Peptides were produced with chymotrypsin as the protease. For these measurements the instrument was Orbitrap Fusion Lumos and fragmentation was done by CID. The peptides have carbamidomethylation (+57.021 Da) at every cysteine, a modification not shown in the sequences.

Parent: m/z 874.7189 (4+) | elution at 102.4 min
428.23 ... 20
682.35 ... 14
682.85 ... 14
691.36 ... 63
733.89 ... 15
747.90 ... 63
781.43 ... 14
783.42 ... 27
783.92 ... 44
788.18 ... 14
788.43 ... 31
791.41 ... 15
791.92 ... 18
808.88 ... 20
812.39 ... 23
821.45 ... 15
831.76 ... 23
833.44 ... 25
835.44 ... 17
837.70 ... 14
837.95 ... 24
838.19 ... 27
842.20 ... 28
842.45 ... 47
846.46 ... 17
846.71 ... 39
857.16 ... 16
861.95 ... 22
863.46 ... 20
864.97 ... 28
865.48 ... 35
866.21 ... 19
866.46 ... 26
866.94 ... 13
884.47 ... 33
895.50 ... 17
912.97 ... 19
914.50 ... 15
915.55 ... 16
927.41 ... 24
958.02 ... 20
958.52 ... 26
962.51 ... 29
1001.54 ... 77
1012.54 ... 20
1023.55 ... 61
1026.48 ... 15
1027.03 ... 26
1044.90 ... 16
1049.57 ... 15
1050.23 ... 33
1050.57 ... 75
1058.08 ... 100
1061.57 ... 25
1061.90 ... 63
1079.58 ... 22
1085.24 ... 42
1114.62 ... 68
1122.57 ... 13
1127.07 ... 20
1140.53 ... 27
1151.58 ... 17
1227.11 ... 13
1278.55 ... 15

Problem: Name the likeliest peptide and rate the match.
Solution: GGKANPTADDVNKILSSVGVEAEAEKVNKLISEL 99%

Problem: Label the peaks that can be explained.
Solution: 915.55 is y8, 864.97 is y16 2+, 914.50 is y17 2+, 958.02 is y18 2+, 1001.54 is y19 2+, 1058.08 is y20 2+, 1114.62 is y21 2+, 857.16 is y24 3+, 895.50 is y25 3+, 1023.55 is y29 3+, 1061.57 is y30 3+, 1085.24 is y31 3+, 428.23 is b5, 812.39 is b9, 927.41 is b10, 1026.48 is b11, 1140.53 is b12, 691.36 is b14 2+, 747.90 is b15 2+, 791.41 is b16 2+, 884.47 is b18 2+, 912.97 is b19 2+, 962.51 is b20 2+, 1027.03 is b21 2+, 1127.07 is b23 2+, 1227.11 is b25 2+, 1012.54 is b30 3+, 1050.23 is b31 3+, 1049.57 is y20-NH3 2+, 682.35 is b14-H2O 2+, 682.85 is b14-NH3 2+, 791.92 is b16 2+ iso1, 958.52 is y18 2+ iso1, 1050.57 is b31 3+ iso1, 1061.90 is y30 3+ iso1

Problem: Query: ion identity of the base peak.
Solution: Peak m/z 1058.08 -> y20 2+: the last 20 residues (LSSVGVEAEAEKVNKLISEL), charge 2+.

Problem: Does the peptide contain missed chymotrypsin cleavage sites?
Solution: 2, located after L15 and L30.

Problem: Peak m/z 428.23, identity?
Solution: m/z 428.23 is identified as b5, representing the first 5 residues (GGKAN), charge 1+.

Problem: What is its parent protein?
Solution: Uncharacterized protein (CHLRE_02g143050v5, A8J0R4), residues 13 to 46.